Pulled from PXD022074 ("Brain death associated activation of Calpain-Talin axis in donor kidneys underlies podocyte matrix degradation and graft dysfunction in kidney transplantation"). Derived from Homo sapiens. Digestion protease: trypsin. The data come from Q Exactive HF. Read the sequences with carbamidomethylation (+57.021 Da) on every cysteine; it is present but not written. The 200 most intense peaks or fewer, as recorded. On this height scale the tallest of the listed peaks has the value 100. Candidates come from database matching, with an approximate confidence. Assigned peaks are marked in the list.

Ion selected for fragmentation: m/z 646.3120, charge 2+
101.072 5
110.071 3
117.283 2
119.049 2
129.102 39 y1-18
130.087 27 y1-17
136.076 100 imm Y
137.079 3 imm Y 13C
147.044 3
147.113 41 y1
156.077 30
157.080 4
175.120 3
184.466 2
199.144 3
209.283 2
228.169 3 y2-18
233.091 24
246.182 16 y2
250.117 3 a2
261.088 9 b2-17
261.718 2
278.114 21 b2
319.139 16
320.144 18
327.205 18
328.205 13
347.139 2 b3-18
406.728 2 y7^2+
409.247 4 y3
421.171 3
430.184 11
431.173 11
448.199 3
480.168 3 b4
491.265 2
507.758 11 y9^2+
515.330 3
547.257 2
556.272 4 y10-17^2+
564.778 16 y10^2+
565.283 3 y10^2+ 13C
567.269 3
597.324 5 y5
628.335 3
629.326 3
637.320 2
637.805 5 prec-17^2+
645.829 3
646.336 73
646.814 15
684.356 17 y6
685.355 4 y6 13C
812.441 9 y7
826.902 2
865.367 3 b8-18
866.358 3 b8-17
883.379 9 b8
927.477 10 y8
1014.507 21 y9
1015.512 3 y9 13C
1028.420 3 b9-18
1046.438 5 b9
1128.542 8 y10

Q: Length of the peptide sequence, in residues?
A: Peptide length = 11 residues.

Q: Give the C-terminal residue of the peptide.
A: Lysine (K).

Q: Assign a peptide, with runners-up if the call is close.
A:
#1 YNSDKSSTYVK 99%

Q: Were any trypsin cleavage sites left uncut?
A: The peptide has 1, after K5.

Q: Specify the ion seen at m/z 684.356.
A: The ion at m/z 684.356 is y6, corresponding to the last 6 residues (SSTYVK), charge 1+.